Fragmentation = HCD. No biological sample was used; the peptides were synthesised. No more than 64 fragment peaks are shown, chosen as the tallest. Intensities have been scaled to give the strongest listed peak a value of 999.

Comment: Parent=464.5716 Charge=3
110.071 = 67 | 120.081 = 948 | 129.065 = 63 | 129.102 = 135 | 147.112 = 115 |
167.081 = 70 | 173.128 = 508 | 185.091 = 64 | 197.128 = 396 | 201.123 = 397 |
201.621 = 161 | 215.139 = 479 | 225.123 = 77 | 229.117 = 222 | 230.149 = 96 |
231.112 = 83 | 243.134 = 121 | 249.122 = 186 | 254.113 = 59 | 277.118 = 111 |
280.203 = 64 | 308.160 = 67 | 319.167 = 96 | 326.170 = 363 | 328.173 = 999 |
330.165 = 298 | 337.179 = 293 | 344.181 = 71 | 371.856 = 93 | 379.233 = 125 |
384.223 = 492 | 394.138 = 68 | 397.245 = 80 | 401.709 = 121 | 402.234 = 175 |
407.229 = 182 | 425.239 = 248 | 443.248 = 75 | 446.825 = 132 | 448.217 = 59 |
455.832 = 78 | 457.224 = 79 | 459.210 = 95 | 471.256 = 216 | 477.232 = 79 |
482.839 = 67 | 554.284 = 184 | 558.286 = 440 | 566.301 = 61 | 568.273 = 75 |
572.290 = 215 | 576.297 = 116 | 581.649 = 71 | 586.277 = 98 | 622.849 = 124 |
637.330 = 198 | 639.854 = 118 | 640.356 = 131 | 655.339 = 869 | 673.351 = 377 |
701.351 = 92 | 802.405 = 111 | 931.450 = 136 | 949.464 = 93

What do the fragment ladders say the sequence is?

Precursor: m/z 464.5716; charge: 3+; neutral mass: 1390.693 Da.

y series (read from the C-terminus; start 19.018, water plus a proton):
y1 147.112: +128.094 = K
y? 402.234: +255.122 = an unresolved gap
y? 576.297: +174.063 = a gap consistent with S + S
y? 673.351: +97.054 = P
y? 949.464: +276.113 = a gap that fits E + F (order open)
MH+ exceeds the last y ion by 442.24, corresponding to an unresolved gap

b series from the N-terminal end, starting value H+ (1.007):
b2 243.134: +242.127 = a gap that fits E + L/I, or K + N (order open)
b3 344.181: +101.047 = T
b4 443.248: +99.067 = V
b5 572.290: +129.042 = E

b 572.290 plus y 673.351 differs from the neutral mass plus two protons by 147.07 = F

Combined: <gap 242.127>TVEFP<gap 174.063><gap 255.122>K. These steps give only the mass of each gap.

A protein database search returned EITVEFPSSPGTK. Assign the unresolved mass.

242.127: EI, 242.127 by calculation
174.063: SS, 174.064 by calculation
255.122: PGT, 255.122 by calculation
The whole peptide comes to 1390.698 Da, against 1390.693 measured.

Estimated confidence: near certain
Fragment ions: 120.081 -> immonium F, 129.102 -> y1-H2O+, 147.112 -> y1+, 167.081 -> internal-PS-H2O, 173.128 -> internal-TV-CO, 185.091 -> internal-PS, 201.123 -> internal-TV, 201.621 -> y4++, 215.139 -> a2+, 225.123 -> b2-H2O+, 229.117 -> internal-VE, 230.149 -> y2-H2O+, 243.134 -> b2+, 249.122 -> internal-EF-CO, 277.118 -> internal-EF, 326.170 -> b3-H2O+, 328.173 -> y7-H2O++, 330.165 -> internal-TVE, 337.179 -> y7++, 344.181 -> b3+, 384.223 -> y4-H2O+, 401.709 -> y8-H2O++, 402.234 -> y4+, 425.239 -> b4-H2O+, 443.248 -> b4+, 471.256 -> y5-H2O+, 477.232 -> internal-TVEF, 554.284 -> b5-H2O+, 558.286 -> y6-H2O+, 572.290 -> b5+, 576.297 -> y6+, 655.339 -> y7-H2O+, 673.351 -> y7+, 701.351 -> b6-H2O+, 802.405 -> y8-H2O+, 931.450 -> y9-H2O+, 949.464 -> y9+